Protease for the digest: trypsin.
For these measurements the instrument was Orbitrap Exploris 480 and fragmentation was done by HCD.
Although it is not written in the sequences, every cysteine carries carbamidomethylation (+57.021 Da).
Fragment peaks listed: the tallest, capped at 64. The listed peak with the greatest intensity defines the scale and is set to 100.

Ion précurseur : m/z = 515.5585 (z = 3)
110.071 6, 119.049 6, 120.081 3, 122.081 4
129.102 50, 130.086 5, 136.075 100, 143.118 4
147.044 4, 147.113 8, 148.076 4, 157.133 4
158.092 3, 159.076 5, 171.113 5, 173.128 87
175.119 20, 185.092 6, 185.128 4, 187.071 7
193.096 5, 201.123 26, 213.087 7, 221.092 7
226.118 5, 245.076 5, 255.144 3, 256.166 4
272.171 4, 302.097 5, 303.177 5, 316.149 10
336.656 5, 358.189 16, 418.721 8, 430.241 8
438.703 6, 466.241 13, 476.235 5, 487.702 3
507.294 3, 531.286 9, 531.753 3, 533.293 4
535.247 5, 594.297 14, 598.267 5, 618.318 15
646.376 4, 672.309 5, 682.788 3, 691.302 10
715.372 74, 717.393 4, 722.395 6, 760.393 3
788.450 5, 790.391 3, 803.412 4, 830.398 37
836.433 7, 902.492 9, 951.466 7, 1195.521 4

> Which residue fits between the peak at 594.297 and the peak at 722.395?
The peaks are 128.098 apart, matching lysine (K) with residue mass 128.095.

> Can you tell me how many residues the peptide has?
Length: 12 residues.

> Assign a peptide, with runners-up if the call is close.
YGEDEN(+0.98)NKQYQR
Certainty: 0.98

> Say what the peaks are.
175.119 is y1; 303.177 is y2; 466.241 is y3; 594.297 is y4; 722.395 is y5; 836.433 is y6; 418.721 is y6²⁺; 951.466 is y7; 476.235 is y7²⁺; 1195.521 is y9; 598.267 is y9²⁺; 691.302 is y11²⁺; 221.092 is b2; 158.092 is y1-NH3; 531.753 is y8-H2O²⁺; 682.788 is y11-NH3²⁺; 193.096 is a2; 302.097 is GED internal; 136.075 is imm(Y)

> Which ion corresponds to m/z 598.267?
m/z 598.267 represents y9²⁺, namely the last 9 residues (DENNKQYQR), charge 2+.